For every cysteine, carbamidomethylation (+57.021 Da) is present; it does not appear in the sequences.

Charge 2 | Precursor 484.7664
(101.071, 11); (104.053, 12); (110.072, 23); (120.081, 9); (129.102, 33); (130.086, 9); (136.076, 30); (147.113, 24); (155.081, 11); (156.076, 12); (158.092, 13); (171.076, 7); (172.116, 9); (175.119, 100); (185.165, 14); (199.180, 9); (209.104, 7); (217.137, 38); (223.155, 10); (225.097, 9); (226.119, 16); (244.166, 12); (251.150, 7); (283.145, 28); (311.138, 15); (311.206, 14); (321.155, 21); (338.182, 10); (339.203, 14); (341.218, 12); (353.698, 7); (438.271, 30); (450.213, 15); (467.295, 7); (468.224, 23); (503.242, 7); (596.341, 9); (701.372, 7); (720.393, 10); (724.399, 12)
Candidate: MLQSAPPPK, firm
Modifications: none; Calculated mass: 967.5161 Da; Precursor mass error: +2.2 ppm; Intensity explained: 31%; Backbone bonds with an ion: 6 of 8; Residues the ladder does not order: M1-L2, S4-A5
Marked peaks:
y1 147.113
y2 244.166
y3 341.218
y4 438.271
y6 596.341
y7 724.399
y1-H2O 129.102
y1-NH3 130.086
y7-H2O²⁺ 353.698
a2 217.137
imm. Q 101.071
imm. M 104.053

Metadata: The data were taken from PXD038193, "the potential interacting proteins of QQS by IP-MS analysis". This one is from Arabidopsis thaliana. The sample: material: anthers; time: flower stage 12-15; genotype: QQS overexpression (35S:QQS-GFP); extract: anti-GFP immunoprecipitation. Peptides were generated by digestion with trypsin. Spectra from LTQ, fragmentation method HCD.